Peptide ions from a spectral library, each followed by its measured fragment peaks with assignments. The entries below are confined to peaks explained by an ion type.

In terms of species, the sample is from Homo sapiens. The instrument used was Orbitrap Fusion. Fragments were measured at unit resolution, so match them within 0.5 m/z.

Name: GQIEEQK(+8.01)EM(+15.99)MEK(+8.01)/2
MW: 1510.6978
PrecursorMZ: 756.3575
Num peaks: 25
137.04 420 y1-H2O
155.05 198 y1
168.96 238 b2-NH3
186.07 999 b2
266.11 126 y2-H2O
284.18 101 y2
299.12 129 b3
415.13 117 y3
562.15 89 y4
607.30 95 y9²⁺
691.22 182 y5
692.27 56 y5+i
747.38 220 p-H2O²⁺
803.36 53 b7-H2O
827.28 79 y6
933.29 68 b8-NH3
938.43 67 y7-NH3
950.55 72 b8
1084.39 189 y8
1085.38 71 y8+i
1097.51 61 b9
1195.51 72 y9-H2O
1213.40 213 y9
1214.48 121 y9+i
1326.54 62 y10
Confidence: very likely
Runners-up: GQIEEQK(+8.01)EMM(+15.99)EK(+8.01) (long shot)

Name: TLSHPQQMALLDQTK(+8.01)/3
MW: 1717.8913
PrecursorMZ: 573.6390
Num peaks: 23
155.06 168 y1
187.15 999 a2
197.09 134 b2-H2O
215.05 228 b2
256.12 305 y2
367.17 232 y3-NH3
384.18 274 y3
396.81 128 b7²⁺
439.22 172 b4
462.32 128 b8²⁺
499.32 434 y4
612.34 688 y5
613.29 149 y5+i
664.30 194 b6
725.42 423 y6
726.47 188 y6+i
732.42 128 b13²⁺
792.34 444 b7
793.34 270 b7+i
796.46 330 y7
927.48 144 y8
994.42 216 b9
1280.58 148 y11
Confidence: near certain